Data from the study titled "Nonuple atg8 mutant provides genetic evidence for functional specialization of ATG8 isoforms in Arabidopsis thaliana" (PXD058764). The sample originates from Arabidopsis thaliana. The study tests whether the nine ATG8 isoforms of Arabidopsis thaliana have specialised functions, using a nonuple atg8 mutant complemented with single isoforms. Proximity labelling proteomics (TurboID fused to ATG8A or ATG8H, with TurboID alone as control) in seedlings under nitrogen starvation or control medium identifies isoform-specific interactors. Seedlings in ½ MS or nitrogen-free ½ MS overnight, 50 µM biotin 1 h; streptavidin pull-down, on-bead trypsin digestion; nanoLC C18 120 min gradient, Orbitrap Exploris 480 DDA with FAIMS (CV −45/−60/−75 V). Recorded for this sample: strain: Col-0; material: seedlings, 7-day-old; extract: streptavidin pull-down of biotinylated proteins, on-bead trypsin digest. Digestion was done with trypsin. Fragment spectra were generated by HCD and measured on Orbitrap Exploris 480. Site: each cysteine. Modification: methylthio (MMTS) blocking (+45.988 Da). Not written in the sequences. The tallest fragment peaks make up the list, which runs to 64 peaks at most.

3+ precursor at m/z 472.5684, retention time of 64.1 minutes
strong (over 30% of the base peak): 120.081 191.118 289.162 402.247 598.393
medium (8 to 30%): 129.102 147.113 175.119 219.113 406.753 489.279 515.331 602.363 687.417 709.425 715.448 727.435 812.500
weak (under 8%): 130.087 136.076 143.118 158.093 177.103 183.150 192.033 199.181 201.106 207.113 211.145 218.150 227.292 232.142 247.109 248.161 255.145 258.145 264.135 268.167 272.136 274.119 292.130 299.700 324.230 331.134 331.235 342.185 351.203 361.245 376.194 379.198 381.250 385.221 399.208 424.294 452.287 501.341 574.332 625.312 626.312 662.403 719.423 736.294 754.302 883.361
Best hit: QYSSGSSGFIIGGR, 99%
Mods: none; Calculated monoisotopic mass: 1414.6841 Da; Error: -0.5 ppm; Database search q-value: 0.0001; Neutral mass: 1414.683 Da
Marked peaks: immonium F at 120.081 | y4 at 402.247 | y3 at 289.162 | y5 at 515.331 | y1 at 175.119 | immonium Y at 136.076 | y3-NH3 at 272.136 | b8-H2O at 736.294 | y1-NH3 at 158.093 | y6 at 662.403 | b2-H2O at 274.119 | y4-NH3 at 385.221 | b9-H2O at 883.361 | a2 at 264.135 | b8 at 754.302 | y2 at 232.142 | y7 at 719.423 | b2 at 292.130